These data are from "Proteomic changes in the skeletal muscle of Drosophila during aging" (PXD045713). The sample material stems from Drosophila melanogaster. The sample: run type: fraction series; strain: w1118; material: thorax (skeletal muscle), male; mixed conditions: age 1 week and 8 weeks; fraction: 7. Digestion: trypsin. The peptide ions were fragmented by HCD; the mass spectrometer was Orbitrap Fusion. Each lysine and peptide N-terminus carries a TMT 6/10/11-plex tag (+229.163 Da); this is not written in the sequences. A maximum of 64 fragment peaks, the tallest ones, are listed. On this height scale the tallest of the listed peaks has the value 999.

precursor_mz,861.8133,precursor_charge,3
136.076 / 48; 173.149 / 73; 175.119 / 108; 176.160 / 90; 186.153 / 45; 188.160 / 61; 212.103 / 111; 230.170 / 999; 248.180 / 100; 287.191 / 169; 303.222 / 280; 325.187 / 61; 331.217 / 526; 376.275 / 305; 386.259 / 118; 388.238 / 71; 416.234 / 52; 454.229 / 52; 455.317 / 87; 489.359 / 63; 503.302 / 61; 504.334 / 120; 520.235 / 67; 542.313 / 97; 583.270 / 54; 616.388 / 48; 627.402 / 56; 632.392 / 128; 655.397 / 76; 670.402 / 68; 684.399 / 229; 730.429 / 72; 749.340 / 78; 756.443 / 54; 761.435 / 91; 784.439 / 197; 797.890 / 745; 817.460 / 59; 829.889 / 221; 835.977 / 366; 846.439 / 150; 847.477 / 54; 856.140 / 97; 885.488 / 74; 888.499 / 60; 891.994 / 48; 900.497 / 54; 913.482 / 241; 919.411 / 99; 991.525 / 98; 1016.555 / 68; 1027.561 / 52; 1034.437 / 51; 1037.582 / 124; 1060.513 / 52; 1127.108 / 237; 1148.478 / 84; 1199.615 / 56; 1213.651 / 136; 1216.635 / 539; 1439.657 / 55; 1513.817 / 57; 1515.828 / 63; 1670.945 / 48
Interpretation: TPNLEEPKPQETEQQK
Chance of being right: 0.99
Runners-up: nothing close
PTMs: only the fixed ones; Molecular formula: C104[13C]12H190N25[15N]3O37; Calculated monoisotopic mass: 2582.4160 Da; Intensity explained: 60%; Bonds covered: 11 of 15; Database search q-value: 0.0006; Protein: Neurobeachin (rg, Q9W4E2); Protein's organism: Drosophila melanogaster; Measured neutral mass: 2582.418 Da; Residues the ladder does not order: P2-N3, P7-K8, P9-Q10, E11-T12
Assigned peaks:
- internal-PN, 212.103
- tag ion, 230.170
- a1+, 303.222
- internal-PNL, 325.187
- b1+, 331.217
- y1+, 376.275
- internal-PNLE, 454.229
- internal-PK, 455.317
- y2+, 504.334
- b3+, 542.313
- internal-PNLEE, 583.270
- a4+, 627.402
- y3+, 632.392
- b4+, 655.397
- b8++, 684.399
- a5+, 756.443
- y4+, 761.435
- b5+, 784.439
- y10++, 835.977
- prec-NH3+++, 856.140
- a6+, 885.488
- y11++, 900.497
- b6+, 913.482
- y6+, 991.525
- y15++, 1127.108
- y8-NH3+, 1199.615
- y8+, 1216.635
- y10+, 1670.945